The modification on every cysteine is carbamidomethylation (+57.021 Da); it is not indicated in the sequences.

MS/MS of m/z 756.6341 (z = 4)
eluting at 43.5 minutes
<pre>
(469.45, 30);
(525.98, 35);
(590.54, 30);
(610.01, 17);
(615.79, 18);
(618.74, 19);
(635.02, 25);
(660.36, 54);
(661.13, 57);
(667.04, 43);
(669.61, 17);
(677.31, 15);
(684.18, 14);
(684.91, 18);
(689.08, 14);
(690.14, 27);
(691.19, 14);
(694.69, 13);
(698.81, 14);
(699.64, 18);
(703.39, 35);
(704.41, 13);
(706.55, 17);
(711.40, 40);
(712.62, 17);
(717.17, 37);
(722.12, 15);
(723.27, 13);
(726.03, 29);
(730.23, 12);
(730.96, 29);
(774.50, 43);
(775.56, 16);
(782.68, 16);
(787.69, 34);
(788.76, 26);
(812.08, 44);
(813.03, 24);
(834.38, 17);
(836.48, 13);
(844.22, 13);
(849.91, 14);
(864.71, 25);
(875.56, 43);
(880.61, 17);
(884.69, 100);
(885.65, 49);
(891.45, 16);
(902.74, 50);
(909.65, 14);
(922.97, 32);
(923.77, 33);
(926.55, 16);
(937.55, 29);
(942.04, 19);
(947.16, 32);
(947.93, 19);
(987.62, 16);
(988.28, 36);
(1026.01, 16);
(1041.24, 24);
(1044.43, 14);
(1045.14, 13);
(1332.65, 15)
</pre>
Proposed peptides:
* STDQKTTLLHFLAEVCEENYRDILK	80%
* other	20%
Annotation: b_16(3+) = 615.79; b_6 = 661.13; y_17(3+) = 717.17; b_16(2+) = 922.97; b_17(2+) = 987.62; b_9 = 988.28

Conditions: The sample originates from Gallus gallus. Sample details: material: spermatozoa. Enzyme: trypsin. Instrument used: LTQ Orbitrap Velos. Low-resolution MS/MS; allow 0.5 m/z on fragment masses.